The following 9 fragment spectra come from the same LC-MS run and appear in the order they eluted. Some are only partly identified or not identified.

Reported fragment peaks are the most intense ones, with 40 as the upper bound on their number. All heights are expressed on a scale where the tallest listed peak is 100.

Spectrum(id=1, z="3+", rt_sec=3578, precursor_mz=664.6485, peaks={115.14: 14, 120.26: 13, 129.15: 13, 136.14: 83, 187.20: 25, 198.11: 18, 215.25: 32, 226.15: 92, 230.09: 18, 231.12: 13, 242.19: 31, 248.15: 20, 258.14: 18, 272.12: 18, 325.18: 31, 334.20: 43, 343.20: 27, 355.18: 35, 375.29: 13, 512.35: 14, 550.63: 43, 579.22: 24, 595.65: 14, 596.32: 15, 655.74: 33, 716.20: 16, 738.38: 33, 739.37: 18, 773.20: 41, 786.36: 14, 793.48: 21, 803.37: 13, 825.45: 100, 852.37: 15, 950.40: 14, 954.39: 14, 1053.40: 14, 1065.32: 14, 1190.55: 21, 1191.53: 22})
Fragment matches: {"y5": 579.22, "y6 +H": 716.20, "y7 +S": 803.37, "y8 +F": 950.40, "y9 +D": 1065.32, "y14²⁺": 825.45, "y14³⁺": 550.63, "b2 +AG": 129.15, "b3 +L": 242.19, "b4 +T": 343.20, "b7²⁺ +PQV": 334.20, "b11²⁺": 595.65, "b4-H2O": 325.18, "y7-NH3 or a8": 786.36, "imm F": 120.26}
Peptide matches:
1. AGLTPQVM[Oxidation]IDFSHANSC[Carbamidomethyl]K: 90%
Chemical formula: C84H134N24O28S2; Precursor neutral mass: 1990.924 Da; Residues the ladder does not order: A1-G2, P5-V7, M8-I9, A14-K18

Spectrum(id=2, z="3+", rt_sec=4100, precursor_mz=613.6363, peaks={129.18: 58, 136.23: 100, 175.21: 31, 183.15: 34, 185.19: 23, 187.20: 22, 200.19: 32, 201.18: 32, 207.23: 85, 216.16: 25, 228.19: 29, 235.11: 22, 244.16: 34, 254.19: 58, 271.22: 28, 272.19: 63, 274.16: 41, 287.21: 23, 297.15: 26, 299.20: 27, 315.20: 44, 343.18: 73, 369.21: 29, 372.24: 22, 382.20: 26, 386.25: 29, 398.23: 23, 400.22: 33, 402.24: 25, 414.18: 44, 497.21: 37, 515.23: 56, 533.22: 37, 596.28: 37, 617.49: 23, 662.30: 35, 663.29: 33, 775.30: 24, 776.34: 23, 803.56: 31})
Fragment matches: {"y1 +R": 175.21, "y3 +NI": 402.24, "y4 +M": 533.22, "y5 +E": 662.30, "y6 +L": 775.30, "b2 +AY": 235.11, "y2-NH3": 271.22, "y4-H2O": 515.23, "a2": 207.23, "imm Y": 136.23}
Peptide matches:
1. AYSDAVKDDVLEMNIR: 90%
Chemical formula: C78H127N21O28S; Precursor neutral mass: 1837.887 Da; Residues the ladder does not order: A1-Y2, S3-V10, N14-I15

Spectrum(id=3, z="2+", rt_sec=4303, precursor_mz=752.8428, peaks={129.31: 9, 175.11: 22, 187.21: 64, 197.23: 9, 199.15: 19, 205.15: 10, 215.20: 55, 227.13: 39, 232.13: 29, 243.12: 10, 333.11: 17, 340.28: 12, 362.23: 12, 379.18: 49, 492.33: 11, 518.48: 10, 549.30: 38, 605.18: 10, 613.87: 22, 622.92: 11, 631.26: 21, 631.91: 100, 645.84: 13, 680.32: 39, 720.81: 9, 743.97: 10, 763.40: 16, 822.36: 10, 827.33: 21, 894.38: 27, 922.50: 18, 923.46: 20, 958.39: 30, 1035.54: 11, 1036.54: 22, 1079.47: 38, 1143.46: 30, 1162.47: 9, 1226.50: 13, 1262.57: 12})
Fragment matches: {"y1 +R": 175.11, "y2 +G": 232.13, "y3 +F": 379.18, "y4 +I": 492.33, "y5 +G": 549.30, "y6 +M": 680.32, "y7 +M[Oxidation]": 827.33, "y8 +M": 958.39, "y10 +GQ": 1143.46, "y11²⁺ +M[Oxidation]": 645.84, "b2 +TL": 215.20, "b3 +M[Oxidation]": 362.23, "b2-H2O": 197.23, "a2": 187.21, "precursor-H2O²⁺": 743.97}
Peptide matches:
1. TLM[Oxidation]GQMM[Oxidation]MGIFGR: 90%
2. TLM[Oxidation]GQM[Oxidation]MMGIFGR: 5%
Chemical formula: C62H105N17O18S4; Precursor neutral mass: 1503.671 Da; Residues the ladder does not order: T1-L2, G4-Q5

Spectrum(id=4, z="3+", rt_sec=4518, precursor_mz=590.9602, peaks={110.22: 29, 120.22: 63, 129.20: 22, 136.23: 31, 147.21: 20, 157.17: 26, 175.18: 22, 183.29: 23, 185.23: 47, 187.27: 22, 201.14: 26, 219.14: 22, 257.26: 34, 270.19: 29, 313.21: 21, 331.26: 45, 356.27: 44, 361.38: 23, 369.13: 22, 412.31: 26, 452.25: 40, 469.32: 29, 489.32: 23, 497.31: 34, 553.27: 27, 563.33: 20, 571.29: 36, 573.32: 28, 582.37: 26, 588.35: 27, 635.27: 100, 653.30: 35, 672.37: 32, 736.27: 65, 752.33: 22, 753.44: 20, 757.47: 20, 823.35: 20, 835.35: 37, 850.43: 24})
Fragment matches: {"y1 +K": 147.21, "y5": 635.27, "y6 +T": 736.27, "y7 +V": 835.35, "b6": 653.30, "b7 +V": 752.33, "b8 +A": 823.35, "b8²⁺": 412.31, "imm F": 120.22}
Peptide matches:
1. M[Oxidation]FTGSIVALVTPM[Oxidation]DEK: 90%
Chemical formula: C77H127N17O26S2; Precursor neutral mass: 1769.859 Da; Residues the ladder does not order: M1-I6, P12-E15

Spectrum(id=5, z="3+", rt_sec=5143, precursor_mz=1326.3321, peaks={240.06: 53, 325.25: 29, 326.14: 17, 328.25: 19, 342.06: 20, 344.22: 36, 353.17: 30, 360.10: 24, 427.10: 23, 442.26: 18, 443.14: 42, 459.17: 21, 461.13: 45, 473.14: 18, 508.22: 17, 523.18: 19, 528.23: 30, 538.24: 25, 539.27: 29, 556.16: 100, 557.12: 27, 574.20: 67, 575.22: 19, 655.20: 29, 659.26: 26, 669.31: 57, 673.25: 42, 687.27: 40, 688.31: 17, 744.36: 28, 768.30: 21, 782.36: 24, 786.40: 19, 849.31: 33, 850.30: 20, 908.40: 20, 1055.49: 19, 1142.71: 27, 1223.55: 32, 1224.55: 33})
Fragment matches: {"y4": 508.22, "y6 +HV": 744.36, "y9 +PVD": 1055.49, "y9²⁺": 528.23, "y11 +PA": 1223.55, "y21²⁺": 1142.71, "b3 +LTE": 344.22, "b4 +D": 459.17, "b5 +D": 574.20, "b6 +I": 687.27, "b7 +V": 786.40, "b5-H2O": 556.16, "b6-H2O": 669.31, "b7-H2O": 768.30, "a6": 659.26, "b5-H2O+i": 557.12, "b5+i": 575.22, "b6+i": 688.31}
Peptide matches:
1. LTEDDIVPAAIPENTNPPLTNPNDPDPAPVDHVITFK: 90%
Chemical formula: C177H274N44O60; Precursor neutral mass: 3975.974 Da; Residues the ladder does not order: L1-E3, P8-N16, P17-D26, P27-A28, P29-D31, H32-V33, I34-K37

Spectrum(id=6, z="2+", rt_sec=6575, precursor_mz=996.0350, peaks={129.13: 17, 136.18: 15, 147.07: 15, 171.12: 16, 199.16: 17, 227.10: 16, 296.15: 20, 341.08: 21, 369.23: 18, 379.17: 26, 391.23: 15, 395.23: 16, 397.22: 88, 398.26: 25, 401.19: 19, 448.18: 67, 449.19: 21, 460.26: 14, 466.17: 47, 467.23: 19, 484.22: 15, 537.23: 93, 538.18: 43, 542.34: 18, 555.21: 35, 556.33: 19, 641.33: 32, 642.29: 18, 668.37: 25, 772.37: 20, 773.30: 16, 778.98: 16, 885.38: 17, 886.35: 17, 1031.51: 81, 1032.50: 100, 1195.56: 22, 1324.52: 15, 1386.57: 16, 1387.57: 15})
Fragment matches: {"y1 +K": 147.07, "y3 +MI": 391.23, "y9": 1031.51, "b3 +[Gln->pyro-Glu]-QLA": 296.15, "b4 +T": 397.22, "b5 +S": 484.22, "b6 +A": 555.21, "b7 +I": 668.37, "y1-H2O": 129.13, "b4-H2O": 379.17, "b5-H2O": 466.17, "b6-H2O": 537.23, "a4": 369.23, "imm Y": 136.18, "b4+i": 398.26, "b6-H2O+i": 538.18}
Peptide matches:
1. [Gln->pyro-Glu]-QLATSAIEYPPSLFVMIK: 90%
Chemical formula: C94H147N19O26S; Precursor neutral mass: 1990.055 Da; Residues the ladder does not order: Q1-A3, E8-Y9, P10-V15, M16-I17

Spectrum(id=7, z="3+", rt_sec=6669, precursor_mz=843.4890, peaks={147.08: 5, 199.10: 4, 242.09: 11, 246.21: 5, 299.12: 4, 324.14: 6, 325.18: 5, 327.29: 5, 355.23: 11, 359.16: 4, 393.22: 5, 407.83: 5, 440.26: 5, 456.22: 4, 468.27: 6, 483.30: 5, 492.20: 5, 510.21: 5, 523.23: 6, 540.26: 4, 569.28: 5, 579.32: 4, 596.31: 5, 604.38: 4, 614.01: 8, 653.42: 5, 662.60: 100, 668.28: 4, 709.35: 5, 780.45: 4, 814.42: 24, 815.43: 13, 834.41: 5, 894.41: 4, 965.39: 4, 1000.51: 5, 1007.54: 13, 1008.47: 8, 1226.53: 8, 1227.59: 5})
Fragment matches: {"y1 +K": 147.08, "y2 +V": 246.21, "y3 +L": 359.16, "y5 +NM": 604.38, "y7 +PI": 814.42, "y7²⁺": 407.83, "y9 +SV": 1000.51, "y11 +PE": 1226.53, "y11²⁺": 614.01, "y12²⁺ +P": 662.60, "b3 +AGL": 242.09, "b4 +L": 355.23, "b5 +L": 468.27, "b6 +Q": 596.31, "b7 +L": 709.35, "b8 +A": 780.45, "b9 +N": 894.41, "b10 +L": 1007.54, "y12-H2O²⁺": 653.42, "b6-NH3": 579.32, "a5": 440.26, "y7+i": 815.43, "b10+i": 1008.47, "y11+i": 1227.59}
Peptide matches:
1. AGLLLQLANLPTPPESVPINMLVK: 99%
Chemical formula: C116H198N28O32S; Precursor neutral mass: 2527.445 Da; Residues the ladder does not order: A1-L3, P11-T12, P14-E15, S16-V17, P18-I19, N20-M21

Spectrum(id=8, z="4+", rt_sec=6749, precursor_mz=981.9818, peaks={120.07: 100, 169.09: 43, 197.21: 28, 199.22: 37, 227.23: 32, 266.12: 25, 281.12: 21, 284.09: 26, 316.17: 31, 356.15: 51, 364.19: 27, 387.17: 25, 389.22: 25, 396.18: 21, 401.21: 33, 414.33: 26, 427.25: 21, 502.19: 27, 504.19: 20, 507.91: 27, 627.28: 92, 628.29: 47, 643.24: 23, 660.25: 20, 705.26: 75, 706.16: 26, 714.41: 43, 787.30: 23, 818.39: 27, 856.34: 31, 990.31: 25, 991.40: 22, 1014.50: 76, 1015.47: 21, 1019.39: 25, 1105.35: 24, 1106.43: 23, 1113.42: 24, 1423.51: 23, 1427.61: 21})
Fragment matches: {"y7": 705.26, "y8 +I": 818.39, "y10 +PV": 1014.50, "y10²⁺": 507.91, "y15": 1427.61, "y15²⁺": 714.41, "b6": 660.25, "b8 +PV": 856.34, "b9 +Y": 1019.39, "b19²⁺": 1105.35, "b6-NH3": 643.24, "imm F": 120.07, "y7+i": 706.16, "y10+i": 1015.47}
Peptide matches:
1. QIVGDM[Oxidation]PVYLTFDIDC[Carbamidomethyl]LDPAFAPGTGTPVIGGLTSDR: 60%
2. none of these: 40%
Precursor neutral mass: 3923.898 Da

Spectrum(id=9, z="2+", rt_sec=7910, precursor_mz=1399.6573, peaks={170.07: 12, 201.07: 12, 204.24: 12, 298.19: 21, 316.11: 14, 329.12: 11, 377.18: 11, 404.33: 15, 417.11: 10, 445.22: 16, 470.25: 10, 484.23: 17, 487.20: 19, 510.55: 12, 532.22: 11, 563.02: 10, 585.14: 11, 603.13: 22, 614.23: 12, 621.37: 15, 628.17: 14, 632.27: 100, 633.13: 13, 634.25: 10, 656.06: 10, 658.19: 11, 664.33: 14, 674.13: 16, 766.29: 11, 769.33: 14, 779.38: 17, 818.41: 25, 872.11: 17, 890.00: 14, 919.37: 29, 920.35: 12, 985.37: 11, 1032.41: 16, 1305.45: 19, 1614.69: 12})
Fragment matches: {"y2 +GK": 204.24, "y4 +SI": 404.33, "y6 +PM": 632.27, "y7 +W": 818.41, "y8 +T": 919.37, "y9 +L": 1032.41, "y11 +SW": 1305.45, "y14 +PVL": 1614.69, "b6": 621.37, "y6-H2O": 614.23, "b6-H2O": 603.13, "b7-H2O": 674.13, "a7": 664.33, "a8": 779.38, "y6+i": 633.13, "y8+i": 920.35}
Peptide matches:
1. EDGGDM[Oxidation]ADTLYPVLSWLTWPMSIGK: 90%
Chemical formula: C126H188N28O40S2; Precursor neutral mass: 2797.300 Da; Residues the ladder does not order: E1-M6, A7-Y11, P12-L14, S15-W16, P20-M21, S22-I23, G24-K25

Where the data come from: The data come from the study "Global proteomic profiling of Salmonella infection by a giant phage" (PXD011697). The specimen is from Salmonella phage SPN3US. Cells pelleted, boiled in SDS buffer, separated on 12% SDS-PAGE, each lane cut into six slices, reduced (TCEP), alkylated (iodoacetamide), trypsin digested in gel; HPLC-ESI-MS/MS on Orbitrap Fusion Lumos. Experimental condition: material: cells; medium: M9CA medium with glucose. Protease: trypsin. Instrument = Orbitrap Fusion Lumos. Low-resolution MS/MS; allow 0.5 m/z on fragment masses.